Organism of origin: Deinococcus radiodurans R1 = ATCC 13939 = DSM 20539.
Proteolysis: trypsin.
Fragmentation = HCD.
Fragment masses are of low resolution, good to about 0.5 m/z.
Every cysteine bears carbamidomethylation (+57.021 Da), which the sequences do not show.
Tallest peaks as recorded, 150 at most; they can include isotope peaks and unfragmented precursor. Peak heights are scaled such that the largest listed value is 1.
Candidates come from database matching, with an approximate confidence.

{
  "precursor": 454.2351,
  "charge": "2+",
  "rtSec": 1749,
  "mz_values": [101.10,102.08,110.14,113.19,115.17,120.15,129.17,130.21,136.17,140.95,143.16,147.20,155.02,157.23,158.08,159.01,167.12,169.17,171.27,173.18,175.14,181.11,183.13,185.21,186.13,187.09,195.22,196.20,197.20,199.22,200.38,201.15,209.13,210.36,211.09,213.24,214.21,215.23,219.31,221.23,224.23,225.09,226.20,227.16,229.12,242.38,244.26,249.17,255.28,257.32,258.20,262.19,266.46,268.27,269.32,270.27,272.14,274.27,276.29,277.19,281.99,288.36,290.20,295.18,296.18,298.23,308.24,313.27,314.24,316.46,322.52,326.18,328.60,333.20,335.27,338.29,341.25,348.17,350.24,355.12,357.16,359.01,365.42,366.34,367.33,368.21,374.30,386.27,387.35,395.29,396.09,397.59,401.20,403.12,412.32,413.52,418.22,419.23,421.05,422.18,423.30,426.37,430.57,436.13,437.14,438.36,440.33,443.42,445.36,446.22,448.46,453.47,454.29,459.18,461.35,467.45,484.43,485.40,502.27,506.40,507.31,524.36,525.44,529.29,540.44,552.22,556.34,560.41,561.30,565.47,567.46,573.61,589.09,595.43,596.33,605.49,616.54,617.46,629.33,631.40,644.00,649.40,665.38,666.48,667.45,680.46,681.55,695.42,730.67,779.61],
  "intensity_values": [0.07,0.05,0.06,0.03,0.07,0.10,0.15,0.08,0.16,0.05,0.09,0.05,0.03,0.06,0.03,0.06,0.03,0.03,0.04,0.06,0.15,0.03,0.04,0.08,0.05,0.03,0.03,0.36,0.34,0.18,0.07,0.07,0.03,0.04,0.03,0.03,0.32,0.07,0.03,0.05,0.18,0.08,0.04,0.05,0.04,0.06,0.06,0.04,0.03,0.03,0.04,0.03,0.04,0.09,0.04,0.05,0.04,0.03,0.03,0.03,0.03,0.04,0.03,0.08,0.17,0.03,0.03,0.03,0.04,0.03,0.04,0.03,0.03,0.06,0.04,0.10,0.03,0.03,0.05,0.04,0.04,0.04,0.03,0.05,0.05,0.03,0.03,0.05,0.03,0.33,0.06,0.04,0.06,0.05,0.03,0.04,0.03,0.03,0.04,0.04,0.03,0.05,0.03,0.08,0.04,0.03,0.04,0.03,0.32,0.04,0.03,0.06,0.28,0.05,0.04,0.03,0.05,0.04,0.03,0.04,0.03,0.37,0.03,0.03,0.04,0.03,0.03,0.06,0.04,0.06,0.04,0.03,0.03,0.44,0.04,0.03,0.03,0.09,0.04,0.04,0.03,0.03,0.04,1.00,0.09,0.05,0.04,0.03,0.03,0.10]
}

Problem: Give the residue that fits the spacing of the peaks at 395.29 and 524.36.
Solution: Subtraction gives 129.07, which matches the residue mass of glutamate (E) (129.04).

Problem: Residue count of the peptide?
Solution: The peptide is 8 residues long.

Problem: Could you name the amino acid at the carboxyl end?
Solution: Arginine [R].

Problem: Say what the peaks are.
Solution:
| m/z | ion |
|---|---|
| 136.17 | immonium Y |
| 175.14 | y1 |
| 214.21 | a2 |
| 224.23 | b2-18 |
| 295.18 | b3-18 |
| 296.18 | b3-17 |
| 313.27 | b3 |
| 338.29 | y2 |
| 366.34 | b4-18 |
| 395.29 | y3 |
| 396.09 | y3 13C |
| 445.36 | p-18^2+ |
| 524.36 | y4 |
| 525.44 | y4 13C |
| 595.43 | y5 |
| 596.33 | y5 13C |
| 666.48 | y6 |
| 667.45 | y6 13C |
| 779.61 | y7 |

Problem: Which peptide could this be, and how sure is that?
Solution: QLAAEGYR
Est. probability: 99%

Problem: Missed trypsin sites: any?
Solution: None present.